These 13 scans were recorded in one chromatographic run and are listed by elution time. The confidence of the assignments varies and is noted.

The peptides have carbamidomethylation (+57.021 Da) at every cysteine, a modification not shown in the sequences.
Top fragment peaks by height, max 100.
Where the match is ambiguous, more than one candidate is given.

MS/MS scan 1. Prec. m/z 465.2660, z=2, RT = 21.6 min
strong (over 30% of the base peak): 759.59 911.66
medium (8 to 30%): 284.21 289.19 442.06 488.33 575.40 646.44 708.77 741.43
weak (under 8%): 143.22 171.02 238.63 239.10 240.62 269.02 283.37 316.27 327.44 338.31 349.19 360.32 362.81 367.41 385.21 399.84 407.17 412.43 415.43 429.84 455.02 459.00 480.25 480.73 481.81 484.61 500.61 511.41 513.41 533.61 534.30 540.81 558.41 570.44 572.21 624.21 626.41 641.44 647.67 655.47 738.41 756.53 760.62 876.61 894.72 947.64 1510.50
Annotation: y2 +NR = 289.19 | y3 +A = 360.32 | y4 +Q = 488.33 | y5 +S = 575.40 | y6 +A = 646.44 | y7 +L = 759.59 | y8 2+ +V = 429.84 | b3 +AVL = 284.21 | b6 +ASQ = 570.44 | b7 +A = 641.44 | y7-H2O = 741.43 | b8-NH3 = 738.41 | a2 = 143.22 | a4 = 327.44 | y7 13C = 760.62
Possible peptides: {"AVLASQANR": 0.99}
Formula: C38H68N14O13 | Species: Desulfonema limicola | Precursor neutral mass: 928.517 Da

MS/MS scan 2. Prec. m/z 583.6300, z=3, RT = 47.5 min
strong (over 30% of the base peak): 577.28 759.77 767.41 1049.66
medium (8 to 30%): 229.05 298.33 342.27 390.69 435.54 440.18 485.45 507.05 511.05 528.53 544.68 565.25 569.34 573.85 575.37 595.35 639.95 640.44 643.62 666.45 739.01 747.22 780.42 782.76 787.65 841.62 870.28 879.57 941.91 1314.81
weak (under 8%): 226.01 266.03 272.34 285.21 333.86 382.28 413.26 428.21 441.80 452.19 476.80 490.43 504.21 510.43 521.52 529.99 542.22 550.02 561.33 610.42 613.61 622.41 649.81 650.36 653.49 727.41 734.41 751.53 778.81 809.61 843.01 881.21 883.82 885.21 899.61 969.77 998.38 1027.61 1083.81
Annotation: y3 +PYR = 435.54 | y4 +C = 595.35 | y4 2+ = 298.33 | y5 +A = 666.45 | y5 2+ = 333.86 | y6 +N = 780.42 | y7 +V = 879.57 | y7 2+ = 440.18 | b9 = 969.77 | b9 2+ = 485.45 | b10 +N = 1083.81 | b12 +AC = 1314.81
Possible peptides: {"KAEGQQDIVNACPYR": 0.90}
Formula: C73H117N23O25S | Species: Desulfonema limicola | Precursor neutral mass: 1747.868 Da

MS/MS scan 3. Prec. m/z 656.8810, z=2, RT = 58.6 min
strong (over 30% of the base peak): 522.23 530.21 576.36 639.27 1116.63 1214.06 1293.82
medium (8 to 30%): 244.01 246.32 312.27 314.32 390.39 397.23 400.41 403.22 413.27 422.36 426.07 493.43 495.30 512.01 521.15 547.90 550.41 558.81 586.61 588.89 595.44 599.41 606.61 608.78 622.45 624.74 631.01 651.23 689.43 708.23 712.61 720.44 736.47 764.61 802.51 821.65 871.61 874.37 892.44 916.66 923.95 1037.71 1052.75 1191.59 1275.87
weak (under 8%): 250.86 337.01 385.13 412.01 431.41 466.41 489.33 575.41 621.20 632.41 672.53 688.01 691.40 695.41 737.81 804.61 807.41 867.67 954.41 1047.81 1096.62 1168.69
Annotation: y5 = 576.36 | y6 +L = 689.43 | y11 = 1214.06 | b3 +VVL = 312.27 | b7 = 737.81 | b10 +GSR = 1037.71 | y6-NH3 = 672.53 | b6-H2O = 606.61
Possible peptides: {"VVLNTPLGSREK": 0.35}
Precursor neutral mass: 1311.747 Da

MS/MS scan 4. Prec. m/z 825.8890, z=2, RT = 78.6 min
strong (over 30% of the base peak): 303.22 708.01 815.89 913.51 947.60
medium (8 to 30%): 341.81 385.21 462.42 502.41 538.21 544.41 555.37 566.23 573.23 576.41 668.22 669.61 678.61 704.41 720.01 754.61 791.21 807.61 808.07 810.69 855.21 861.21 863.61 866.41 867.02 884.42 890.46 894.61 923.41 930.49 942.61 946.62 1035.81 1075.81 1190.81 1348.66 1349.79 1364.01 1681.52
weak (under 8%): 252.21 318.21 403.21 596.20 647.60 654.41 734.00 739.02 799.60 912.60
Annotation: y2 +QR = 303.22 | y5 +TGD = 576.41 | y7 +AY = 810.69 | y8 +H = 947.60 | b7 = 704.41 | b9 +HA = 912.60 | b10 +Y = 1075.81 | b13 +TGD = 1348.66 | b14 2+ +Q = 739.02 | y8-NH3 = 930.49 | b9-H2O = 894.61 | a5 = 462.42 | b13 13C = 1349.79
Possible peptides: {"SGLMTTIHAYTGDQR": 0.85}
Formula: C69H111N21O24S | Species: Desulfonema limicola | Precursor neutral mass: 1649.763 Da

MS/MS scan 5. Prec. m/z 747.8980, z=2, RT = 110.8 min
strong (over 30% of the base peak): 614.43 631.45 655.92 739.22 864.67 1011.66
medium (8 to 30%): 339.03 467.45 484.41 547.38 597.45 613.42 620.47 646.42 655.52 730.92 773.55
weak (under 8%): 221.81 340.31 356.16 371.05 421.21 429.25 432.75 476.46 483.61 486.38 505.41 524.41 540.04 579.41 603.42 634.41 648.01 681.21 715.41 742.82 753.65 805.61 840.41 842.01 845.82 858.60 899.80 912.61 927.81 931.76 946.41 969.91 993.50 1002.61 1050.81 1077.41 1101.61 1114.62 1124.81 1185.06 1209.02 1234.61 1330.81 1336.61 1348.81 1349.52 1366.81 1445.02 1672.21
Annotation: y4 = 476.46 | y6 +GS = 620.47 | y8 +PF = 864.67 | y9 +F = 1011.66 | y10 +L = 1124.81 | y12 2+ +QG = 655.52 | b5 = 484.41 | b6 +F = 631.45 | b13 = 1348.81 | y12-H2O 2+ = 646.42 | b5-NH3 = 467.45 | b6-H2O = 613.42 | b6-NH3 = 614.43 | b8-NH3 = 858.60 | b10-NH3 = 1002.61 | b11-NH3 = 1101.61 | b13-H2O = 1330.81 | p-H2O 2+ = 739.22
Possible peptides: {"GQQGLFPFGSVTEK": 0.90}
Formula: C68H103N17O21 | Species: Desulfonema limicola | Precursor neutral mass: 1493.781 Da

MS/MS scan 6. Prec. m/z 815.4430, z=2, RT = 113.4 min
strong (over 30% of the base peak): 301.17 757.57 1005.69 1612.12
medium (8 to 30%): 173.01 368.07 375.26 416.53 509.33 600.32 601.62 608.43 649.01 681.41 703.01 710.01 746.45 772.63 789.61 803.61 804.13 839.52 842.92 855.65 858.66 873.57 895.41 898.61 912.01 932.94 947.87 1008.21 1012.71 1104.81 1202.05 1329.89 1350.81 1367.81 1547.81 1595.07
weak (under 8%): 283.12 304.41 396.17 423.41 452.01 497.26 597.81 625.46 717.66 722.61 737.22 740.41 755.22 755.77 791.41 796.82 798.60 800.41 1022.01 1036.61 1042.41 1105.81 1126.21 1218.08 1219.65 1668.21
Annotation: y3 +PGK = 301.17 | y4 +D = 416.53 | y6 +NA = 601.62 | y8 +GV = 757.57 | y9 +T = 858.66 | y10 +F = 1005.69 | y11 +V = 1104.81 | b6 = 625.46 | b7 +F = 772.63 | b8 +T = 873.57 | b13 = 1329.89 | y8-NH3 = 740.41 | b4-NH3 = 396.17 | b5-NH3 = 509.33 | b6-NH3 = 608.43 | b7-NH3 = 755.77 | b8-H2O = 855.65 | b10-NH3 = 1012.71 | y11 13C = 1105.81
Possible peptides: {"QGINIVFTGVNADPGK": 0.99}
Formula: C72H116N20O23 | Species: Desulfonema limicola | Precursor neutral mass: 1628.871 Da

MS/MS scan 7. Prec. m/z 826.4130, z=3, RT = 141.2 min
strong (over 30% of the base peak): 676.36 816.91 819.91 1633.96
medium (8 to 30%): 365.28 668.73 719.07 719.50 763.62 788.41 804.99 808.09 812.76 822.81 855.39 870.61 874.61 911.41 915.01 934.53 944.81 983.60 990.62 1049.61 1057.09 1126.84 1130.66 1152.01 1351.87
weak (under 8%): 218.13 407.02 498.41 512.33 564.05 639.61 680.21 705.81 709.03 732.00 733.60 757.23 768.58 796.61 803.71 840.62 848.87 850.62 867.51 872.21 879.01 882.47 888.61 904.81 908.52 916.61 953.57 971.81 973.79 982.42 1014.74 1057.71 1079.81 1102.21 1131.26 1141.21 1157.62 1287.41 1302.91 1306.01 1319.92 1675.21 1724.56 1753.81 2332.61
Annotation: y2 +AK = 218.13 | y3 +F = 365.28 | y4 +F = 512.33 | y6 +QQ = 768.58 | y8 +NA = 953.57 | y12 = 1351.87 | y12 2+ = 676.36 | b10 = 1126.84 | b10 2+ = 564.05 | b15 2+ = 819.91 | b16 2+ +A = 855.39 | b18 2+ +QQ = 983.60 | b19 2+ +F = 1057.09 | b20 2+ +F = 1130.66 | b8-H2O = 882.47
Possible peptides: {"VAEFKPDIIIPADDNAQQFFAK": 0.90}
Formula: C115H173N27O34 | Species: Desulfonema limicola | Precursor neutral mass: 2476.217 Da

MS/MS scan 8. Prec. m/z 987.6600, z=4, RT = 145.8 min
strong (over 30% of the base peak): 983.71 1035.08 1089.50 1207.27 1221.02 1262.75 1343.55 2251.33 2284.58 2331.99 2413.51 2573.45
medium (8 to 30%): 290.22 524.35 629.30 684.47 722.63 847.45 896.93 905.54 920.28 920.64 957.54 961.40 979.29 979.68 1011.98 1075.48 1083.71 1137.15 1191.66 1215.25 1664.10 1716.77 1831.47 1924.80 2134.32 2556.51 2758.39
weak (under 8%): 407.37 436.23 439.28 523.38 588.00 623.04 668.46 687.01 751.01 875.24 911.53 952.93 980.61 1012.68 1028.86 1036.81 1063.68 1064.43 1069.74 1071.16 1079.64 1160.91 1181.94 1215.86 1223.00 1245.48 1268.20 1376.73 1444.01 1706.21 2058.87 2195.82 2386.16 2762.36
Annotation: y3 +PYK = 407.37 | y6 +PAF = 722.63 | y11 2+ = 687.01 | y13 +YQ = 1664.10 | y15 2+ +QE = 961.40 | y16 2+ +T = 1011.98 | y19 +YDL = 2413.51 | y19 2+ = 1207.27 | y20 +C = 2573.45 | y21 2+ +L = 1343.55 | b2 +CE = 290.22 | b4 +YA = 524.35 | b5 +C = 684.47 | b6 +Y = 847.45 | b8 +DT = 1063.68 | b9 +Q = 1191.66 | b10 +A = 1262.75 | b30 3+ = 1268.20 | y20-NH3 = 2556.51 | b17-H2O 2+ = 1069.74 | b19-H2O 2+ = 1215.86
Possible peptides: {"CEYACYDTQALCYDLTQEYQDELHRPAFPYK": 0.99}
Formula: C174H247N43O57S3 | Precursor neutral mass: 3946.611 Da

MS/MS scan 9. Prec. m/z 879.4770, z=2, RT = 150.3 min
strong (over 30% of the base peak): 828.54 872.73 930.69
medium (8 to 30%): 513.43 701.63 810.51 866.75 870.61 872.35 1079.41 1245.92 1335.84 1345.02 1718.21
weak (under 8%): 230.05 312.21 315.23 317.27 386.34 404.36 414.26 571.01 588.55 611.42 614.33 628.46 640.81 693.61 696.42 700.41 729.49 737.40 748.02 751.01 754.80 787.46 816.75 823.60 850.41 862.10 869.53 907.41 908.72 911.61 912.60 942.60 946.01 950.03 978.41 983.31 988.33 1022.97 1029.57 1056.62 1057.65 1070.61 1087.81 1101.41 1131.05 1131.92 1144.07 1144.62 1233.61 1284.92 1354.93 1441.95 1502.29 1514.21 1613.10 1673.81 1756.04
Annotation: y3 +AVK = 317.27 | y4 +S = 404.36 | y6 +LA = 588.55 | y7 +I = 701.63 | y8 +D = 816.75 | y10 +GG = 930.69 | y13 +DTV = 1245.92 | y14 +V = 1345.02 | b3 +WAG = 315.23 | b4 +V = 414.26 | b5 +V = 513.43 | b6 +D = 628.46 | b7 +T = 729.49 | b8 +V = 828.54 | b10 +GG = 942.60 | b11 +D = 1057.65 | b14 +ILA = 1354.93 | b15 +S = 1441.95 | y10-H2O = 912.60 | b6-NH3 = 611.42 | b8-H2O = 810.51 | p-H2O 2+ = 870.61
Possible peptides: {"WAGVVDTVGGDILASAVK": 0.99}
Formula: C79H128N20O25 | Species: Desulfonema limicola | Precursor neutral mass: 1756.939 Da

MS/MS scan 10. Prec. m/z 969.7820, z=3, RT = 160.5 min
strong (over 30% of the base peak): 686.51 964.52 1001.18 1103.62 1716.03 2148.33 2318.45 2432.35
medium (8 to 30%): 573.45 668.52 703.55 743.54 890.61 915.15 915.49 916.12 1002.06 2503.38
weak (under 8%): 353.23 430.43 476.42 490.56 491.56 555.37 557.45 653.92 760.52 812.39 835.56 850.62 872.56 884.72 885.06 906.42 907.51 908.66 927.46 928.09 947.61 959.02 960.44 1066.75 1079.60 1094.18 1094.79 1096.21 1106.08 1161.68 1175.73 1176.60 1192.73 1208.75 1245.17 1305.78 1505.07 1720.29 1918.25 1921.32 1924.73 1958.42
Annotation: y11 = 1305.78 | y15 = 1716.03 | y16 2+ +L = 915.15 | y18 2+ +GD = 1001.18 | y19 +F = 2148.33 | y21 +LG = 2318.45 | y22 +N = 2432.35 | y23 +A = 2503.38 | y25 3+ +EF = 927.46 | b5 = 476.42 | b7 +NL = 703.55 | b8 +G = 760.52 | b9 +F = 907.51 | b11 +GD = 1079.60 | b12 +L = 1192.73 | y20-H2O 2+ = 1094.18 | b6-NH3 = 573.45 | b7-NH3 = 686.51 | b9-NH3 = 890.61 | b10-NH3 = 947.61 | b12-NH3 = 1175.73 | b9 13C = 908.66 | b12-NH3 13C = 1176.60
Possible peptides: {"AGEFANLGFGDLPDVVTNHQFEEMAAK": 0.90}
Formula: C129H191N33O42S | Species: Desulfonema limicola | Precursor neutral mass: 2906.324 Da

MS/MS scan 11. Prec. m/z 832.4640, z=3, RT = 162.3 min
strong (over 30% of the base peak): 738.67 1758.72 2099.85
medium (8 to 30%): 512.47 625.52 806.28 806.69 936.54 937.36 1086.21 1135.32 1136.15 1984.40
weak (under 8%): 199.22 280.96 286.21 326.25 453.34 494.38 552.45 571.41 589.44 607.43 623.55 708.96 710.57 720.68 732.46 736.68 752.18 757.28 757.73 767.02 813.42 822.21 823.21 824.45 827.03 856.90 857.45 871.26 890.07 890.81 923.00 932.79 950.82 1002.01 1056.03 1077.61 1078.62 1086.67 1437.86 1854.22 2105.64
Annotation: y4 = 552.45 | y5 +A = 623.55 | y6 +L = 736.68 | y8 +PV = 932.79 | y12 2+ = 708.96 | y17 = 1984.40 | y20 2+ +VAD = 1135.32 | b3 +ILV = 326.25 | b5 +AD = 512.47 | b6 +L = 625.52 | b7 +L = 738.67 | y16-NH3 = 1854.22 | b5-H2O = 494.38 | b6-H2O = 607.43 | b7-H2O = 720.68
Possible peptides: {"ILVADLLPEDDIQKPVLAEYIK": 0.90}
Formula: C116H191N25O35 | Species: Desulfonema limicola | Precursor neutral mass: 2494.370 Da

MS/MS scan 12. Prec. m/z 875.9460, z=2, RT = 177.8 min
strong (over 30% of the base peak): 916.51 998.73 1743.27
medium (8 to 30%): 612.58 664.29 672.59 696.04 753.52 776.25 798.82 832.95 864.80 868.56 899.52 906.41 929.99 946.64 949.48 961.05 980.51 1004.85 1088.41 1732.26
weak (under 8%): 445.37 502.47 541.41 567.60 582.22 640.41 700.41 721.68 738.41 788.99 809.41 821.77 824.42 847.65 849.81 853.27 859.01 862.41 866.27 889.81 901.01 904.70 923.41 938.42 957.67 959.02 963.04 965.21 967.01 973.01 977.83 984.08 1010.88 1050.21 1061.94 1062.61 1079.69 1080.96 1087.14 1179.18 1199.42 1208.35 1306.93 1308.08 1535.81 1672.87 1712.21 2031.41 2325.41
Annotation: y4 = 445.37 | y5 +G = 502.47 | y7 +GL = 672.59 | y9 +YY = 998.73 | b6 = 640.41 | b7 +I = 753.52 | b8 +Y = 916.51 | b9 +Y = 1079.69 | b12 +GLG = 1306.93 | y14-NH3 = 1535.81 | b8-NH3 = 899.52 | b9-NH3 = 1062.61 | a6 = 612.58 | b12 13C = 1308.08
Possible peptides: {"[Gln->pyro-Glu]-QSIVDNIYYGLGQVAK": 0.90}
Formula: C80H123N19O25 | Species: Desulfonema limicola | Precursor neutral mass: 1749.877 Da

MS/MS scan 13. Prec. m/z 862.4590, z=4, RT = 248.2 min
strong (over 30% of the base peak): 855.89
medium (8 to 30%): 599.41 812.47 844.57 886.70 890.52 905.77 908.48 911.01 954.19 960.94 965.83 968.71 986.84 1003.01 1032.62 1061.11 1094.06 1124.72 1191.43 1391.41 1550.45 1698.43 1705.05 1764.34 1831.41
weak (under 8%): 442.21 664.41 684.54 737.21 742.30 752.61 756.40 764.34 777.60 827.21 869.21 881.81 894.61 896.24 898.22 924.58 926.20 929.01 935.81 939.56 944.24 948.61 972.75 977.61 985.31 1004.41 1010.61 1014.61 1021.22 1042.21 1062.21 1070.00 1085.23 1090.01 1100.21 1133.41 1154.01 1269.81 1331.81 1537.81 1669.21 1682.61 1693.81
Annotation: y7 = 742.30 | y12 = 1269.81 | y16 2+ = 855.89 | y20 2+ = 1061.11 | b7 = 764.34 | b15 2+ = 812.47 | b16 2+ +I = 869.21 | b18 2+ +PS = 960.94 | y29-H2O 2+ = 1550.45 | b17-H2O 2+ or y9-H2O = 908.48
Possible peptides: {"NSKM[Oxidation]SLSEMQSSIALIPSKETEIALIQAAIVK": 0.50, "NSKMSLSEM[Oxidation]QSSIALIPSKETEIALIQAAIVK": 0.35}
These differ only in where the modification sits.
Species: Desulfonema limicola | Precursor neutral mass: 3445.807 Da

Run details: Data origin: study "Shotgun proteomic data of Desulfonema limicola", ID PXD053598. Sample species: Desulfonema limicola str. Jadebusen. The peptides result from digestion with trypsin. Spectrometer: Bruker Daltonics amaZon series. The fragment scans are low resolution (about ±0.5 m/z).